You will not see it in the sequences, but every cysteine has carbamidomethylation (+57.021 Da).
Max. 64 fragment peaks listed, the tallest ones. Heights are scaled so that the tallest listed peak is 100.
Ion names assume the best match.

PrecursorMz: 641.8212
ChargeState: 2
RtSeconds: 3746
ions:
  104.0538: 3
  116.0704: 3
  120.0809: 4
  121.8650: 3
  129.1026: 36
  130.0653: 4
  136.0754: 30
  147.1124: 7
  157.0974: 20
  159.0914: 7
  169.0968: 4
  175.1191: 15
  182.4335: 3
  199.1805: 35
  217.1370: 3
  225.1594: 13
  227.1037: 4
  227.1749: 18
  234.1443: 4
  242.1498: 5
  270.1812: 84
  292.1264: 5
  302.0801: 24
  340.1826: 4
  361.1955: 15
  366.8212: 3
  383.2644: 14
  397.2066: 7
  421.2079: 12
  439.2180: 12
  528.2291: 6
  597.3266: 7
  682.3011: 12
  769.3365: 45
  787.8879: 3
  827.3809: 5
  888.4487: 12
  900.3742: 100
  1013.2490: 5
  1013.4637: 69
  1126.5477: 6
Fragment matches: y1 +K at 147.1124, y3 +YE at 439.2180, y5 +NE at 682.3011, y6 +S at 769.3365, y7 +M at 900.3742, y8 +I at 1013.4637, y9 +I at 1126.5477, b2 +GV at 157.0974, b3 +I at 270.1812, b4 +I at 383.2644, y3-H2O at 421.2079, a2 at 129.1026, internal-II-CO at 199.1805, internal-II at 227.1749, imm(M) at 104.0538, imm(Y) at 136.0754
Candidate peptides:
- GVIIMSNEYEK - very high, 99%
Modified residues: none
Elemental formula: C56H91N13O19S
Theoretical neutral mass: 1281.6275 Da
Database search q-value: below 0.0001
Organism: Liquorilactobacillus hordei
Observed mass: 1281.628 Da

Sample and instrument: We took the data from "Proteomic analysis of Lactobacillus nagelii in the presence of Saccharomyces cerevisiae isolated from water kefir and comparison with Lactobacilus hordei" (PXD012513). The sample: organism: Liquorilactobacillus hordei; strain: TMW 1.1822; material: whole culture cells; treatment: none (single culture); time: 10 hour; medium: water kefir medium. Protease used: trypsin. Spectra were acquired by HCD fragmentation; the instrument was Q Exactive HF.